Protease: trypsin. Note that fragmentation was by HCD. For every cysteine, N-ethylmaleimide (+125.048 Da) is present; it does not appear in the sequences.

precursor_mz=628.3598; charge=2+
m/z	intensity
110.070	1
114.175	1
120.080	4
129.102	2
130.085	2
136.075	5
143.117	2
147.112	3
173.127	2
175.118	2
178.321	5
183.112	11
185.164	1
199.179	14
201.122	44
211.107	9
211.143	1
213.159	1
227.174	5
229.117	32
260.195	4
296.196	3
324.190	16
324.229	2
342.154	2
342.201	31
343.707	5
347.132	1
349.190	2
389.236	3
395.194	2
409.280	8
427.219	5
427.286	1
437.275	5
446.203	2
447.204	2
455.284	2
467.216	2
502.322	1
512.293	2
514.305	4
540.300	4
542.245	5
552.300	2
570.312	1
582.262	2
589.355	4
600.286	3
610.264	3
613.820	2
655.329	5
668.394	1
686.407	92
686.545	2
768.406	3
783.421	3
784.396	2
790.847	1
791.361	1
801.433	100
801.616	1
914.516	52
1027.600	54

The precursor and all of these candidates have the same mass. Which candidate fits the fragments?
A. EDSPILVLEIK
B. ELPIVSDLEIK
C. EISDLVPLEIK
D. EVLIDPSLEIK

The answer is EVLIDPSLEIK, option D. Matched ions (b and y): 6 for A, 4 for B, 4 for C and 15 for D.

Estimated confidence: near certain
Interpreted peaks: y1-H2O at 129.102; y1-NH3 at 130.085; y1 at 147.112; VL-CO internal at 185.164; LI-CO internal at 199.179; a2 at 201.122; b2-H2O at 211.107; VL internal at 213.159; LI internal at 227.174; b2 at 229.117; y2 at 260.195; b3-H2O at 324.190; b3 at 342.201; y6^2 at 343.707; y3 at 389.236; PSLE internal at 427.219; b4-H2O at 437.275; b4 at 455.284; y4 at 502.322; y9^2 at 514.305; PSLEI internal at 540.300; b5-H2O at 552.300; b5 at 570.312; y5 at 589.355; y6-H2O at 668.394; y6 at 686.407; y7-H2O at 783.421; y7 at 801.433; y8 at 914.516; y9 at 1027.600